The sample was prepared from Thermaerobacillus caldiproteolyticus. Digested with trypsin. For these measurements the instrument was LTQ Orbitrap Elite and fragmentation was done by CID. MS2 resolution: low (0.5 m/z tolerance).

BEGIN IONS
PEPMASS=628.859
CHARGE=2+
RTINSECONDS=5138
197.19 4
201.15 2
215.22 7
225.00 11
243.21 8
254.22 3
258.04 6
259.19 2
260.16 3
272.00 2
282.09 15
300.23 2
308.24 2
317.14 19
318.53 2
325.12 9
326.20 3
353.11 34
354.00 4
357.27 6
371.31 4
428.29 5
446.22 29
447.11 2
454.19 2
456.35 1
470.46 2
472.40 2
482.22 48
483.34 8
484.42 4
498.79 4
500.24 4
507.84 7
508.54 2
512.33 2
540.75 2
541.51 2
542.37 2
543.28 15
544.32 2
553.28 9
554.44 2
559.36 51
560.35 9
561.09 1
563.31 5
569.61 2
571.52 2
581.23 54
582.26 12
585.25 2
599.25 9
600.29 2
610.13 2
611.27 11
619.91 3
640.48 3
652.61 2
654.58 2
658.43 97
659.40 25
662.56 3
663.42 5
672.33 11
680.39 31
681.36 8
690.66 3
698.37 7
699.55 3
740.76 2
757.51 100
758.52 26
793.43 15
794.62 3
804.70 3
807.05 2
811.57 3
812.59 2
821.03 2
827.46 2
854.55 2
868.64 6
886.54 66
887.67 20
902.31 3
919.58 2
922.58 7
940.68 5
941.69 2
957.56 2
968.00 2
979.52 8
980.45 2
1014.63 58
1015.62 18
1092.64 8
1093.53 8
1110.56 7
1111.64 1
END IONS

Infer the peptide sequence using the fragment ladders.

The precursor ion (m/z 628.859, charge 2+) has a neutral mass of 1255.703 Da.

y ladder from the C-terminus, baseline water + proton = 19.018:
y2 260.16: +241.14 = a gap that may be K/Q + L/I (this step gives no order)
y3 317.14: +56.98 = G
y4 446.22: +129.08 = E
y5 559.36: +113.14 = L/I
y6 658.43: +99.07 = V
y7 757.51: +99.08 = V
y8 886.54: +129.03 = E
y9 957.56: +71.02 = A
y10 1014.63: +57.07 = G
From the final y ion to the whole peptide (MH+): 242.08 = a gap that may be E + L/I, or K/Q + N (this step gives no order)

b ions, from the N-terminus, starting at a proton (1.007):
b 371.31: +370.30 = an unread stretch
b 500.24: +128.93 = E
b 599.25: +99.01 = V
b 698.37: +99.12 = V
b 811.57: +113.20 = L/I

Combined: (242.08 Da)GAEVVLEG(241.14 Da). These steps give only the mass of each gap. L is written for L/I.

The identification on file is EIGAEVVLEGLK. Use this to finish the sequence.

242.08 = EI (calculated 242.127)
241.14 = LK (calculated 241.179)
Its calculated mass is 1255.702 Da, and the precursor gives 1255.703.

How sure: 99%
Assigned peaks: [(215.22, "a2+"), (225.00, "b2-H2O+"), (260.16, "y2+"), (282.09, "b3-H2O+"), (317.14, "y3+"), (353.11, "b4-H2O+"), (354.00, "b4-H2O+ isotope"), (371.31, "b4+"), (428.29, "y4-H2O+"), (446.22, "y4+"), (447.11, "y4+ isotope"), (482.22, "b5-H2O+"), (483.34, "b5-H2O+ isotope"), (500.24, "b5+"), (507.84, "y10++"), (542.37, "y5-NH3+"), (559.36, "y5+"), (560.35, "y5+ isotope"), (581.23, "b6-H2O+"), (582.26, "b6-H2O+ isotope"), (599.25, "b6+"), (600.29, "b6+ isotope"), (619.91, "precursor-H2O++"), (640.48, "y6-H2O+"), (658.43, "y6+"), (659.40, "y6+ isotope"), (680.39, "b7-H2O+"), (681.36, "b7-H2O+ isotope"), (698.37, "b7+"), (699.55, "b7+ isotope"), (757.51, "y7+"), (758.52, "y7+ isotope"), (793.43, "b8-H2O+"), (794.62, "b8-H2O+ isotope"), (811.57, "b8+"), (812.59, "b8+ isotope"), (886.54, "y8+"), (887.67, "y8+ isotope"), (922.58, "b9-H2O+"), (957.56, "y9+"), (979.52, "b10-H2O+"), (980.45, "b10-H2O+ isotope"), (1014.63, "y10+"), (1015.62, "y10+ isotope"), (1092.64, "b11-H2O+")]